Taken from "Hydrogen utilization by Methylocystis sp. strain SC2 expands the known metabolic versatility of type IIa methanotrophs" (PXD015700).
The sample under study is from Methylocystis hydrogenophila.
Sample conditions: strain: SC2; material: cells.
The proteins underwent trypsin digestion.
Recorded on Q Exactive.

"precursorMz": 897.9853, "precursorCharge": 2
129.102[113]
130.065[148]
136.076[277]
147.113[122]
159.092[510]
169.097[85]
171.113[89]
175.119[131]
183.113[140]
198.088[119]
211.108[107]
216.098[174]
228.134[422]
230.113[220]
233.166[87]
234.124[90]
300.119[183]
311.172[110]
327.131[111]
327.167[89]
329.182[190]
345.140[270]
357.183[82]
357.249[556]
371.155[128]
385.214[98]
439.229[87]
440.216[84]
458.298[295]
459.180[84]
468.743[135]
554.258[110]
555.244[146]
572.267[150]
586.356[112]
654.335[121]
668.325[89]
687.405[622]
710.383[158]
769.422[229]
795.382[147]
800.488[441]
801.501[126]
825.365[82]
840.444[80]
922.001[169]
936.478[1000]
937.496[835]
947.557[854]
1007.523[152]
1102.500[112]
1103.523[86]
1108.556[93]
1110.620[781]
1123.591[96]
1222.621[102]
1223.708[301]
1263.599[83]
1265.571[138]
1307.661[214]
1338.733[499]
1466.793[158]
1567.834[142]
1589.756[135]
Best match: LNTQDLYFITQTPLK (high)
Mods: none | Formula: C83H131N19O25 | Monoisotopic mass: 1793.9564 Da | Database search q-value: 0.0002 | Observed mass: 1793.956 Da
Peak annotations:
  947.557 y8
  1110.620 y9
  687.405 y6
  357.249 y3
  1338.733 y11
  800.488 y7
  228.134 b2
  1223.708 y10
  458.298 y4
  136.076 imm Y
  345.140 int. TQD
  230.113 int. TQ
  329.182 b3
  216.098 int. NT
  1466.793 y12
  572.267 b5
  555.244 b5-NH3
  1567.834 y13
  147.113 y1
  198.088 int. NT-H2O
  129.102 y1-H2O
  586.356 y5
  327.131 int. TQD-H2O
  311.172 b3-H2O
  554.258 b5-H2O
  211.108 b2-NH3
  668.325 b6-NH3
  327.167 int. QTP
  439.229 b4-H2O
  440.216 b4-NH3